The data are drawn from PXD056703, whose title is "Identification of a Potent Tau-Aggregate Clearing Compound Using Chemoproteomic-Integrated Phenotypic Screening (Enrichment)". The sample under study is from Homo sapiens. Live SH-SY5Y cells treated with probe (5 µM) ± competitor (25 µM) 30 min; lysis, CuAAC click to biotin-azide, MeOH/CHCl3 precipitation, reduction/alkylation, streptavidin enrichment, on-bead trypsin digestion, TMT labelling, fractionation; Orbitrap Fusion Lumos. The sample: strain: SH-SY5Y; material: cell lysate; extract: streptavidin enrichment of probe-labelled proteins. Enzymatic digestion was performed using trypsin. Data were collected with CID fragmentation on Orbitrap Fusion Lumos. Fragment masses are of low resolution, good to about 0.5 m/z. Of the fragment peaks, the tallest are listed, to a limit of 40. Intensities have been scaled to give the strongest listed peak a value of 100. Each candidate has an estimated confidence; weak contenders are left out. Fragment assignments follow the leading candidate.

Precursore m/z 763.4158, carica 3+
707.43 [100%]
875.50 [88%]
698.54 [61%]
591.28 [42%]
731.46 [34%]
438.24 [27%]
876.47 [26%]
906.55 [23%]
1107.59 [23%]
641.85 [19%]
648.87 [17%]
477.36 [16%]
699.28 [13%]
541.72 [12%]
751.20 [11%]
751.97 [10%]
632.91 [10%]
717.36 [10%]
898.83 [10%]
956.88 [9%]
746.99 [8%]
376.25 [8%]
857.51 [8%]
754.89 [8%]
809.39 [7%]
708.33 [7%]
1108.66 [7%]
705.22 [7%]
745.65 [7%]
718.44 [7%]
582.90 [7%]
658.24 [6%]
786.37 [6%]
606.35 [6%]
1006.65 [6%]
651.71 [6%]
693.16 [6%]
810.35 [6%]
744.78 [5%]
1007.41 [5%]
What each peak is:
| m/z | ion |
|---|---|
| 376.25 | y1 |
| 438.24 | y6^2 |
| 477.36 | y2 |
| 541.72 | b8^2 |
| 591.28 | b9^2 |
| 606.35 | y3 |
| 632.91 | b10-18^2 |
| 641.85 | b10^2 |
| 698.54 | b11-18^2 |
| 707.43 | y4 |
| 708.33 | y4 13C |
| 746.99 | b12-18^2 |
| 786.37 | b5 |
| 809.39 | y13^2 |
| 857.51 | y6-18 |
| 875.50 | y6 |
| 876.47 | y6 13C |
| 906.55 | b15^2 |
| 956.88 | b16^2 or y16-18^2 |
| 1006.65 | y7 |
| 1107.59 | y8 |
| 1108.66 | y8 13C |
Peptide call: K(+229.16)QNADPQAVTMPATETK(+229.16)
Reliability: 0.75
Alternatives: (+229.16)-KQNADPQAVTMPATETK(+229.16) (prob. 0.25)
Too few site-determining ions to place the modification firmly.
Source protein: Melanoma-associated antigen D2 (MAGED2, Q9UNF1)
Protein positions: 108-124
Protein's organism: Homo sapiens